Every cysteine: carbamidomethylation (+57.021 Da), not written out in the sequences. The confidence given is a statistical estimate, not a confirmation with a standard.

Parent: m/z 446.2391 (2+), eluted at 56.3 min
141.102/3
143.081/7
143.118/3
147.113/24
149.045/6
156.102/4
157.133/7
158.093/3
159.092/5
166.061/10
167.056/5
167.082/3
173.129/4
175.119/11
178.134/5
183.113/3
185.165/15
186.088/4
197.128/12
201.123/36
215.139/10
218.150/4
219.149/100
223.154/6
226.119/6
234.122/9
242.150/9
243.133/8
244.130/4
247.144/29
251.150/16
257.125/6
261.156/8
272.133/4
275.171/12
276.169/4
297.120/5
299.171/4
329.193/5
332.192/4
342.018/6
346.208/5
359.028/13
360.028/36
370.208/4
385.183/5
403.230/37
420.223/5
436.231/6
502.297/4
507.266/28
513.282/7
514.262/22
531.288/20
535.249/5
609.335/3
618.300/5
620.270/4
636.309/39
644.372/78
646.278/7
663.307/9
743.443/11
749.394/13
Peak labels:
175.119 → y1 +R
436.231 → y3 +FN
507.266 → y4 +A
636.309 → y5 +E
749.394 → y6 +I
143.081 → b2 +AA
158.093 → y1-NH3
272.133 → y2-NH3
618.300 → y5-H2O
What it could be:
1. AAIEAFNR (90%)
Molecular formula: C39H62N12O12
Calculated mass: 890.4610 Da
Precursor mass error: +2.9 ppm
Matched intensity: 14%
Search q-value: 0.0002
From protein: Signal recognition particle subunit SRP68 (Srp68, A0A8I6G2B2)
Residues: 273-280
Protein's organism: Rattus norvegicus
Precursor neutral mass: 890.464 Da
Looks chimeric with: FVIQGAGAK, charge 2, m/z 445.76; its peaks: y1 147.113, y2 218.150, b2 247.144, y3 275.171, y4 346.208, y5 403.230, y6 531.288, y7 644.372, y8 743.443

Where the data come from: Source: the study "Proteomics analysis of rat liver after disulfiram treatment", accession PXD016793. The analysed material came from Rattus norvegicus. Sample details: strain: Sprague-Dawley; material: liver; treatment: none (standard diet alone); dose: 0 mg/kg body weight; medium: standard diet; time: 12 weeks. The proteins were cleaved with trypsin. The instrument was Q Exactive, and the fragmentation method was HCD.